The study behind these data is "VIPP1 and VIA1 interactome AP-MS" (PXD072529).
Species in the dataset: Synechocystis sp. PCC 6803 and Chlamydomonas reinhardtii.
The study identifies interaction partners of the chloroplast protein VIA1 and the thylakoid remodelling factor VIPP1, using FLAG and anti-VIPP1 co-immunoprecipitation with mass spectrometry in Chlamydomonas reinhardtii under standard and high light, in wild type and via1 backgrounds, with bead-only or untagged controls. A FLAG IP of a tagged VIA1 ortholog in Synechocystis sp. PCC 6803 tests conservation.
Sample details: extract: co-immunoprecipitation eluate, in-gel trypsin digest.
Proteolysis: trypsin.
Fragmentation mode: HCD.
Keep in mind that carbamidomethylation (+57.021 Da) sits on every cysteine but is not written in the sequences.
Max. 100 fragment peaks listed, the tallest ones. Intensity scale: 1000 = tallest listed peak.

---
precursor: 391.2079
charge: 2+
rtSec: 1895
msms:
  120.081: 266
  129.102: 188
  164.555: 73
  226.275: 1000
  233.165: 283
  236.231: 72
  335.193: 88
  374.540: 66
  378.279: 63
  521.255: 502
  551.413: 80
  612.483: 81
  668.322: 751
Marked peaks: imm. F 120.081; y1-H2O 129.102; a2 233.165; y3 335.193; y5 521.255; y6 668.322
What it could be:
- IFGETSK (prob. 95%)
Modified residues: none
Elemental formula: C35H56N8O12
Matched intensity: 59%
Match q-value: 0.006
Source protein: phosphoglucomutase (alpha-D-glucose-1,6-bisphosphate-dependent) (CHLRE_06g278210v5, A8J8Z1)
Residues: 188-194
Organism: Chlamydomonas reinhardtii
Observed mass: 780.401 Da
Order taken from the database: G3-E4, T5-K7